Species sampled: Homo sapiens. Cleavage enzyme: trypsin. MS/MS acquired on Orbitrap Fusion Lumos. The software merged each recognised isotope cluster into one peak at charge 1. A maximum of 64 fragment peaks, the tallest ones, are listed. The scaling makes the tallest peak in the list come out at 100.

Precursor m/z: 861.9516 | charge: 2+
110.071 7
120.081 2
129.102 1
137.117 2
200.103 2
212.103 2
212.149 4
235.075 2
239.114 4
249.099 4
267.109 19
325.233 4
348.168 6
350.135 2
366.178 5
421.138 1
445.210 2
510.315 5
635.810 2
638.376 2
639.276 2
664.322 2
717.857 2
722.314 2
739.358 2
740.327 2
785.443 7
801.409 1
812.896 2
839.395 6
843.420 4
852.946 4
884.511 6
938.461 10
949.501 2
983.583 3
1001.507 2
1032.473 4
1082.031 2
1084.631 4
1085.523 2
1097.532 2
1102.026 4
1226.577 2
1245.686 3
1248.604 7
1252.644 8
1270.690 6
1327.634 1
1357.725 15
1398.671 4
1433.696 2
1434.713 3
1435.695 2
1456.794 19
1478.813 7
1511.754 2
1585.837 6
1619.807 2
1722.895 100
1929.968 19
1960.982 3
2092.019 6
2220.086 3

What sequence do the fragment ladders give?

The precursor sits at m/z 861.9516 with charge 2+, so the neutral mass is 1721.889 Da.

We read the y series from the C-terminus, starting from water plus a proton (19.018):
y ion 212.149: +193.131 = a gap that this step does not resolve
y ion 325.233: +113.084 = L/I
y ion 510.315: +185.082 = a gap that may be A + N, or G + Q (this step gives no order)
y ion 638.376: +128.061 = Q
y ion 785.443: +147.067 = F
y ion 884.511: +99.068 = V
y ion 983.583: +99.072 = V
y ion 1084.631: +101.048 = T
y ion 1270.690: +186.059 = a gap that may be A + D, or E + G (this step gives no order)
y ion 1357.725: +87.035 = S
y ion 1456.794: +99.069 = V
y ion 1585.837: +129.043 = E
Delta mass, final y ion to intact peptide (MH+): 137.06 = H

Beginning at a proton (1.007), read the b ions from the N-terminus:
b2 267.109: +266.102 = a gap that may be E + H (this step gives no order)
b3 366.178: +99.069 = V
b ion 639.276: +273.098 = a gap that may be S + W (this step gives no order)
b ion 740.327: +101.051 = T
b ion 839.395: +99.068 = V
b ion 938.461: +99.066 = V
b ion 1085.523: +147.062 = F
b ion 1327.634: +242.111 = a gap that may be E + L/I, or N + Q (this step gives no order)
b ion 1398.671: +71.037 = A
b ion 1511.754: +113.083 = L/I
Delta mass, final b ion to full peptide (MH+ minus water): 193.13 = a gap that this step does not resolve

Joining the ladders at b 1327.634 and y 510.315: 114.05 = a gap consistent with N, or G + G

The steps fix HEVS[186.059]TVVFQ[114.05]AL[193.131], where a mass stands for residues that they leave open. L is written for L/I.

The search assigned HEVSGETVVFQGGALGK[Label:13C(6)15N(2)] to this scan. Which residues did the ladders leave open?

186.059 = GE (calculated 186.064)
114.05 = GG (calculated 114.043)
193.131 = GK[Label:13C(6)15N(2)] (calculated 193.131)
The whole peptide comes to 1721.883 Da, against 1721.889 measured.

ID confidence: 99%
Peak annotations: 1722.895 prec | 1456.794 y15 | 267.109 b2 | 1357.725 y14 | 938.461 b9 | 785.443 y8 | 110.071 imm(H) | 884.511 y9 | 1270.690 y13 | 1585.837 y16 | 839.395 b8 | 348.168 b3-H2O | 366.178 b3 | 510.315 y6 | 1084.631 y11 | 1398.671 b14 | 325.233 y3 | 239.114 a2 | 212.149 y2 | 852.946 prec-H2O++ | 249.099 b2-H2O | 983.583 y10 | 639.276 b6 | 137.117 y1-H2O | 1511.754 b15 | 1085.523 b10 | 722.314 b7-H2O | 120.081 imm(F) | 740.327 b7 | 638.376 y7 | 635.810 b12++ | 664.322 b13++ | 1327.634 b13